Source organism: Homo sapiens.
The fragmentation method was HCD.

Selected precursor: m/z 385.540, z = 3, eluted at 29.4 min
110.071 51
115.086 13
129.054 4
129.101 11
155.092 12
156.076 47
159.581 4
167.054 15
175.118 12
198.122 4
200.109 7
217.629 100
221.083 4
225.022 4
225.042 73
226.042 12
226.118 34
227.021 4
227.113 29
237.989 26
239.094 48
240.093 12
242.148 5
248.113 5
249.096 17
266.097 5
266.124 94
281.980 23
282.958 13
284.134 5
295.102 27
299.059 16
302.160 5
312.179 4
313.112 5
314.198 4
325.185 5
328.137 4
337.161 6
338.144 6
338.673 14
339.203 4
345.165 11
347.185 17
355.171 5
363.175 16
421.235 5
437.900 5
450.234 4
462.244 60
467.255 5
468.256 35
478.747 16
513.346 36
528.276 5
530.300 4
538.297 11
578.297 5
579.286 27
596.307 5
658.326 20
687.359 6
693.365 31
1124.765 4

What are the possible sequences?
HQPVPQLQAH
Est. probability: 99%
Other candidates: none

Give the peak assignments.
b2 = 266.124; b4 = 462.244; Imm-H = 110.071; y1 = 156.076; y4 = 468.256; y4-NH3^2 = 226.118; y6 = 693.365; y2 = 227.113; y5-NH3 = 579.286; y6^2 = 347.185; b2-NH3 = 249.096; b3 = 363.175; y6-NH3^2 = 338.673; int PQLQA = 538.297; b3-H2O = 345.165; b6 = 687.359; y3-NH3 = 338.144; y3-H2O = 337.161; int QPV = 325.185; b2-H2O = 248.113; y3 = 355.171; int QL = 242.148; y5 = 596.307; int PQL = 339.203

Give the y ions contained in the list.
y1, y2, y3, y4, y5 and y6.

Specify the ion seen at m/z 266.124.
m/z 266.124: b2, the first 2 residues (HQ), charge 1+.